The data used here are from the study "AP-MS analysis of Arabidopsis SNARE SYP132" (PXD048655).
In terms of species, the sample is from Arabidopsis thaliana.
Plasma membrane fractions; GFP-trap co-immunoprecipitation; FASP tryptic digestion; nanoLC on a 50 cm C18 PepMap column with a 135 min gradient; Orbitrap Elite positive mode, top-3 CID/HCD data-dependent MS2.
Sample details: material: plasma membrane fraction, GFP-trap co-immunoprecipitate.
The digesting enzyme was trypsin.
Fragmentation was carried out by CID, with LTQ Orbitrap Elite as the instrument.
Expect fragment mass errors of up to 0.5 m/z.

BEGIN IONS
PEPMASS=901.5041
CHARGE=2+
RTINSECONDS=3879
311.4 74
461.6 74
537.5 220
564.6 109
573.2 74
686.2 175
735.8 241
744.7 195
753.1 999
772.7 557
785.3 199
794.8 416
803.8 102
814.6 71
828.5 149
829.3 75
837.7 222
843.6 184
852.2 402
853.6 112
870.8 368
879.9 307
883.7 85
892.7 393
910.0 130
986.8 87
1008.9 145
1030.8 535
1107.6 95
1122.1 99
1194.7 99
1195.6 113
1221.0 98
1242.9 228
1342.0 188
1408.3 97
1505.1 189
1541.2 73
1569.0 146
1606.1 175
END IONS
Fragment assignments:
  461.6 y4
  772.7 y7 +LVV
  910.0 y8 +D[Cation:Na]
  1008.9 y9 +V
  1107.6 y10 +V
  1194.7 y11 +S
  1505.1 y14 +PNV
  753.1 y14^2
  1606.1 y15 +T
  803.8 y15^2
  852.2 y16^2 +P
  794.8 b8
  1030.8 b10 +VD[Cation:Na]
  1242.9 b12 +LV
  1342.0 b13 +V
  1569.0 b15 +QV
  1541.2 a15
  892.7 precursor-18^2
Interpretation: VPTPNVSVVDLVVQVSK, carrying a sodium ion in place of a proton (+21.982 Da) at an undetermined site
Estimated confidence: 90%
Alternative assignments: nothing close